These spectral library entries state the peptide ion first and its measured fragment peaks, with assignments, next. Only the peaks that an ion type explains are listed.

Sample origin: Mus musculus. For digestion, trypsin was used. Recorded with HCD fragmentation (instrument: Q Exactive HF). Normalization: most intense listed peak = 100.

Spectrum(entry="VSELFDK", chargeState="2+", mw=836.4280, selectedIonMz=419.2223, peakList=[(262.140, 100, "y2"), (409.209, 100, "y3"), (129.103, 95, "y1-H2O"), (147.113, 95, "y1"), (120.081, 86, "imm(F)"), (738.369, 80, "y6"), (130.087, 64, "y1-NH3"), (330.166, 59, "internal SEL"), (522.294, 56, "y4"), (159.113, 48, "a2"), (187.108, 22, "b2"), (376.187, 18, "internal LFD"), (651.337, 18, "y5"), (244.129, 13, "y2-H2O"), (169.097, 13, "b2-H2O"), (633.325, 10, "y5-H2O"), (391.197, 9, "y3-H2O")])
Confidence in the match: 99%

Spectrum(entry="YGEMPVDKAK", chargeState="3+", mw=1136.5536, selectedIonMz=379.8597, peakList=[(136.076, 100, "imm(Y)"), (129.103, 66, "y1-H2O"), (657.394, 32, "y6"), (130.087, 20, "y1-NH3"), (147.113, 20, "y1"), (350.135, 18, "b3"), (461.273, 16, "y4"), (218.150, 13, "y2"), (221.093, 11, "b2"), (346.245, 10, "y3"), (440.252, 10, "internal PVDK"), (560.342, 10, "y5"), (312.156, 9, "internal PVD"), (511.289, 8, "internal PVDKA"), (329.201, 7, "y6++"), (315.167, 6, "internal DKA"), (200.140, 5, "y2-H2O")])
Confidence in the match: 99%

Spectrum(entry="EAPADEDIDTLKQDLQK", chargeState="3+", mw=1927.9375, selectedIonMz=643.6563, peakList=[(129.103, 100, "y1-H2O"), (173.092, 36, "a2"), (147.113, 30, "y1"), (130.087, 28, "y1-NH3"), (284.124, 27, "internal PAD"), (528.195, 23, "internal PADED"), (759.439, 21, "y6"), (360.105, 20, "internal DED"), (258.145, 17, "y2-NH3"), (1088.593, 14, "y9"), (431.141, 14, "internal ADED"), (631.342, 14, "y5"), (240.134, 14, "internal APA"), (183.077, 12, "b2-H2O"), (388.256, 12, "y3"), (413.167, 12, "internal PADE"), (257.161, 11, "y2-H2O"), (201.087, 10, "b2"), (872.518, 10, "y7"), (280.129, 9, "b3-H2O"), (973.570, 9, "y8"), (613.331, 8, "y5-H2O"), (275.171, 7, "y2"), (485.272, 7, "y4-H2O")])
Confidence in the match: 99%

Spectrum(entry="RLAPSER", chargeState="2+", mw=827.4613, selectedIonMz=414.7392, peakList=[(175.119, 100, "y1"), (672.368, 36, "y6"), (559.284, 34, "y5"), (406.225, 34, "prec-NH3++"), (341.230, 31, "b3"), (626.363, 31, "a6"), (158.093, 26, "y1-NH3"), (654.358, 26, "b6"), (488.247, 24, "y4"), (525.315, 22, "b5"), (112.087, 20, "imm(R-NH3)"), (157.109, 18, "y1-H2O"), (253.166, 15, "b2-NH3"), (471.220, 12, "y4-NH3"), (497.320, 11, "a5"), (313.235, 11, "a3"), (507.305, 10, "b5-H2O"), (324.203, 9, "b3-NH3"), (508.286, 7, "b5-NH3"), (270.193, 6, "b2"), (637.331, 6, "b6-NH3"), (185.093, 5, "internal PS"), (287.135, 5, "y2-NH3"), (242.198, 5, "a2"), (314.135, 5, "internal PSE"), (542.257, 4, "y5-NH3"), (405.733, 4, "prec-H2O++"), (655.342, 4, "y6-NH3"), (296.124, 4, "internal PSE-H2O"), (217.082, 4, "internal SE")])
Confidence in the match: 99%

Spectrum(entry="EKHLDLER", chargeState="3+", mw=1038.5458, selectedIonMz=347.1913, peakList=[(175.119, 100, "y1"), (110.072, 92, "imm(H)"), (417.246, 75, "y3"), (532.273, 63, "y4"), (304.162, 56, "y2"), (201.124, 28, "internal LD-CO"), (377.194, 22, "b3-H2O"), (158.093, 17, "y1-NH3"), (287.135, 16, "y2-NH3"), (286.151, 14, "y2-H2O"), (645.357, 14, "y5"), (240.134, 14, "b2-H2O"), (251.150, 11, "internal HL"), (112.087, 11, "imm(R-NH3)"), (229.119, 10, "internal LD"), (490.278, 9, "b4-H2O"), (223.156, 8, "internal HL-CO"), (303.156, 8, "b5-H2O++"), (215.139, 8, "internal LE-CO"), (605.305, 8, "b5-H2O"), (243.134, 7, "internal LE"), (266.161, 7, "internal KH"), (189.100, 6, "b3-H2O++"), (514.263, 6, "y4-H2O"), (400.219, 5, "y3-NH3"), (515.246, 5, "y4-NH3"), (366.178, 5, "internal HLD"), (157.108, 5, "y1-H2O")])
Confidence in the match: 99%